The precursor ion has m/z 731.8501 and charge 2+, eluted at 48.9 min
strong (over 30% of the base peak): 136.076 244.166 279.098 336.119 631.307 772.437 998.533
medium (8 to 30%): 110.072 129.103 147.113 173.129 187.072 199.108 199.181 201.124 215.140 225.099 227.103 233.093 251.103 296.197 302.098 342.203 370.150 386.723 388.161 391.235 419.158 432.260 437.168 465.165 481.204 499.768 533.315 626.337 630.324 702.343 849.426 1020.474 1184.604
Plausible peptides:
1. YDGEPEPAATWVK	99%
Modified residues: none
Chemical formula: C67H95N15O22
Intensity explained: 61%
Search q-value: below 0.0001
Observed mass: 1461.686 Da
Fragment ions: y1-H2O = 129.103, imm Y = 136.076, y1 = 147.113, int GE = 187.072, int EP-CO = 199.108, int EP = 227.103, a2 = 251.103, b2 = 279.098, int DGE = 302.098, b3 = 336.119, y7(2+) = 386.723, y3 = 432.260, a4 = 437.168, b4 = 465.165, y9(2+) = 499.768, y4 = 533.315, y7 = 772.437, y9 = 998.533, y11 = 1184.604

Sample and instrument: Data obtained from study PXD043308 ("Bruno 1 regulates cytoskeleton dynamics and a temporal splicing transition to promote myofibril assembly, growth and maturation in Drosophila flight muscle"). The sample comes from Drosophila melanogaster. Conditions of this sample: material: flight muscle. Cleaved with trypsin. Spectra from Q Exactive HF, fragmentation method HCD.